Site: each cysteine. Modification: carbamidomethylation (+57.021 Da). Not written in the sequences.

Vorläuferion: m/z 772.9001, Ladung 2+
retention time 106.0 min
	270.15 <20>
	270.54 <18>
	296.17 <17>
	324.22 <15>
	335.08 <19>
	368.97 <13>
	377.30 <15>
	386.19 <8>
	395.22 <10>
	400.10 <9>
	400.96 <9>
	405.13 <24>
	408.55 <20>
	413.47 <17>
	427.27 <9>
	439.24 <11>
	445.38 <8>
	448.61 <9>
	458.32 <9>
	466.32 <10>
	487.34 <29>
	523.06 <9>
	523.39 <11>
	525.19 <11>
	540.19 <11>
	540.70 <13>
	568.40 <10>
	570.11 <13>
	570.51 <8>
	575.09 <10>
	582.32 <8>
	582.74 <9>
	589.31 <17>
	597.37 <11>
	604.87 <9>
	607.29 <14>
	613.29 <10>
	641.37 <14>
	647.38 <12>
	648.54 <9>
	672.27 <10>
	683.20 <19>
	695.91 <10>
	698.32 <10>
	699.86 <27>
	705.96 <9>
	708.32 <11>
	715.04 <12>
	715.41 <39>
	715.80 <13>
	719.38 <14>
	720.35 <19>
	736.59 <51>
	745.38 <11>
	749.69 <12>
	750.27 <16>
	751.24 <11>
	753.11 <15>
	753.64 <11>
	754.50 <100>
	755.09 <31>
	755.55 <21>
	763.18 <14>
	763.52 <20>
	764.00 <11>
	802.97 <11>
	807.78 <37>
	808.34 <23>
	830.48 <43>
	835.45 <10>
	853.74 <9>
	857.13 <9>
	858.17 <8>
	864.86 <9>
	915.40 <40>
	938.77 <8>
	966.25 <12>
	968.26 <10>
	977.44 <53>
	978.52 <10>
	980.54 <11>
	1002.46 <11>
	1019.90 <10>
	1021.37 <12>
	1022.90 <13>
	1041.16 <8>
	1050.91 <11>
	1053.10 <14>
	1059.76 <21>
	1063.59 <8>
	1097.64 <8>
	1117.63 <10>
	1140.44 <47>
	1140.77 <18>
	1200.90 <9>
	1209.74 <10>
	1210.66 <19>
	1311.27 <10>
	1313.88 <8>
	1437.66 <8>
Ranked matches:
#1 ALGYYFDPIGLTSK [very high, 99%]
Mods: none
Elemental formula: C74H109N15O21
Matched intensity: 19%
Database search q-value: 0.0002
Species: Prymnesium parvum
Measured neutral mass: 1543.786 Da
Residues the ladder does not order: A1-Y4, D7-G10, T12-K14
Peak annotations: 335.08 -> y3, 377.30 -> a4, 405.13 -> b4, 540.19 -> a5, 568.40 -> b5, 715.41 -> y7 or b6, 830.48 -> y8, 977.44 -> y9, 978.52 -> y9 13C, 1097.64 -> b10, 1140.44 -> y10, 1210.66 -> b11

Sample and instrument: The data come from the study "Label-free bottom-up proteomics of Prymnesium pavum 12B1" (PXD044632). The sample analysed here came from Prymnesium parvum. Sample details: strain: 12B1; material: lyophilized cell pellet; extract: tryptic peptides (urea/SDS lysate). Proteolysis: trypsin. The mass spectrometer used was Orbitrap Fusion, with CID as the fragmentation method. MS2 resolution: low (0.5 m/z tolerance).